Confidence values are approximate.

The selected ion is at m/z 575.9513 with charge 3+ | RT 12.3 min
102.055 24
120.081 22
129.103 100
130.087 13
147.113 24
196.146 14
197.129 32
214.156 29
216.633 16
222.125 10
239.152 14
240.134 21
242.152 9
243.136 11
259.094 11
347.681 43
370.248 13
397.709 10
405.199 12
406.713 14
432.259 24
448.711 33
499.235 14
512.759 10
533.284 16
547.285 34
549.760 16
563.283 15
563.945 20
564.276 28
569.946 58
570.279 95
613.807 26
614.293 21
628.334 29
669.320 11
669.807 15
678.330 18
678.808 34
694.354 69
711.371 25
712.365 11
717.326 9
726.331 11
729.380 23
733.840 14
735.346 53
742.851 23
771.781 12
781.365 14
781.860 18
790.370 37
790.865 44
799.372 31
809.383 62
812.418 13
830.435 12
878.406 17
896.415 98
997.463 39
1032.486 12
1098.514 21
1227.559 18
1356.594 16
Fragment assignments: 129.103: y_1-H2O; 896.415: y_7; 570.279: precursor-NH3^3; 694.354: y_5; 809.383: y_6; 569.946: precursor-H2O^3; 735.346: y_12^2; 790.865: y_13-NH3^2; 347.681: y_5^2; 997.463: y_8; 790.370: b_13^2; 678.808: y_11^2; 547.285: y_4; 448.711: y_7^2; 799.372: y_13^2; 628.334: b_5; 214.156: internal QI-CO; 711.371: b_6-H2O; 147.113: y_1; 432.259: y_3; 102.055: Imm-E; 729.380: b_6; 120.081: b_2-H2O^2; 240.134: b_2-NH3; 1098.514: y_9; 1227.559: y_10; 781.860: b_13-NH3^2; 878.406: y_7-H2O; 1356.594: y_11; 216.633: y_3^2; 549.760: y_9^2; 499.235: y_8^2; 239.152: b_2-H2O; 781.365: b_13-H2O^2; 406.713: b_7-H2O^2; 130.087: y_1-NH3; 370.248: b_3; 812.418: b_7-H2O; 405.199: y_6^2; 830.435: b_7; 1032.486: b_9; 259.094: internal EE; 243.136: internal IE; 242.152: internal QI
Sequence: KQIEETTSDFDREK (99%)
Chemical formula: C72H116N20O29
Monoisotopic mass: 1724.8217 Da
Mass error: +6.0 ppm
Bond coverage: 12 of 13
Neutral mass: 1724.832 Da
Stretches of unproven order: R12-E13

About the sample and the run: organism=Desulfofundulus sp. TPOSR. Experimental condition: strain: TPOSR (DSM 110707); genome: GCF_011393055.1; material: cells; treatment: lactate (20 mM) as electron donor; time: mid-exponential phase. The digesting enzyme was trypsin. Spectra were acquired by HCD fragmentation; the instrument was Orbitrap Exploris 480.